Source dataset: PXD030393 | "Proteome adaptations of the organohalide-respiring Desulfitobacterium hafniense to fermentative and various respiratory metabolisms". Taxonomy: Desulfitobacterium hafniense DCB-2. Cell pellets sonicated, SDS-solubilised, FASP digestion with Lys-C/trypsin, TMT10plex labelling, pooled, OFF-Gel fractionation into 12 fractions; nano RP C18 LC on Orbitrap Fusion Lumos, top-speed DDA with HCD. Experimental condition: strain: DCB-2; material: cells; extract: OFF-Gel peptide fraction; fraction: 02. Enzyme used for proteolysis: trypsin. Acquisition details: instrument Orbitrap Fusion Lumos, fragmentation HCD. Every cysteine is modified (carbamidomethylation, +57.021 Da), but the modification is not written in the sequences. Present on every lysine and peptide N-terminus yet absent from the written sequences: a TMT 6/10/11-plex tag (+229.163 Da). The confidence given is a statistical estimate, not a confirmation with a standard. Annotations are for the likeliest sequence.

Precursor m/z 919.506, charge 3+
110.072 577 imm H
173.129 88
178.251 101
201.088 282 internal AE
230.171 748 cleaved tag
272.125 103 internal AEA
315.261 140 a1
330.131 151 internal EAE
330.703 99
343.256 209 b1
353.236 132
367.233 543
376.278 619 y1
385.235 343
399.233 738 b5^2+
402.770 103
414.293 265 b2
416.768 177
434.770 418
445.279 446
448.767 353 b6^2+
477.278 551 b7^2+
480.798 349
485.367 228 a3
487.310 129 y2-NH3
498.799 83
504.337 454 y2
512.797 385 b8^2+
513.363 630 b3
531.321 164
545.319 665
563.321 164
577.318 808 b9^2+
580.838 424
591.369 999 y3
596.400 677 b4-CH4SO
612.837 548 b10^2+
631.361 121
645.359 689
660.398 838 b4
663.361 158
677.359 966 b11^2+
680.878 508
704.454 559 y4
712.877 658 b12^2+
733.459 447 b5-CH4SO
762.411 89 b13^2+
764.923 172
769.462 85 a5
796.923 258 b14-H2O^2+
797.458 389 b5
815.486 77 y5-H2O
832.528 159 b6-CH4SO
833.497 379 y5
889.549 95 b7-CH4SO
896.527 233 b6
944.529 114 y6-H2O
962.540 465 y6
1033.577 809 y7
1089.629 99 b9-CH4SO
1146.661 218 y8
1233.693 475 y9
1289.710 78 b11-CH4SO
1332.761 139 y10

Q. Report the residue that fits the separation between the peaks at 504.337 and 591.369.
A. They sit 87.032 apart, and that matches serine (S) (residue mass 87.032).

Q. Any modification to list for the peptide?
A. Modified: yes (oxidation on M4).

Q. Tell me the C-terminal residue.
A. Lysine (K)

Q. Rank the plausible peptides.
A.
  IAVM(ox)HVGAEAEAVSIAEELSQK, probability 99%

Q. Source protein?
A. DegV family protein (Dhaf_2801, B8FXA6), residues 230 to 251.